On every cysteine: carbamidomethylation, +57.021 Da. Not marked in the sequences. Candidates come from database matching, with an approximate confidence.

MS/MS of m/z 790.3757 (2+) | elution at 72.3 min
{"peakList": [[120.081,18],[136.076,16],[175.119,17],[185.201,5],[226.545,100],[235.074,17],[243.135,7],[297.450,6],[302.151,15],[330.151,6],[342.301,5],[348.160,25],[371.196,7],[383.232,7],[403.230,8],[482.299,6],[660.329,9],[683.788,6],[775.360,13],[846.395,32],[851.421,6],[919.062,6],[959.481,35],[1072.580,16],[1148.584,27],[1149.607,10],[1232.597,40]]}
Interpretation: M(+15.99)SICILADAADIDR [99%]
Mods: oxidation on M1 | Theoretical neutral mass: 1578.7382 Da | Precursor mass error: -0.8 ppm | Intensity explained: 45% | Bond coverage: 8 of 13 | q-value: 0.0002 | Measured neutral mass: 1578.737 Da | Order taken from the database: M1-S2, C4-I5, A9-D11, I12-D13
Explained peaks:
y11+ 1232.597
y9+ 959.481
y8+ 846.395
b3+ 348.160
y1+ 175.119
b2+ 235.074
y7+ 775.360
y6+ 660.329
y3+ 403.230
LADA internal 371.196
b3-H2O+ 330.151

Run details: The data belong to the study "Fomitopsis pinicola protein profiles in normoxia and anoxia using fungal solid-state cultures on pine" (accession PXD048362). Organism: Fomitopsis pinicola. enzyme=trypsin. Run on Orbitrap Exploris 480.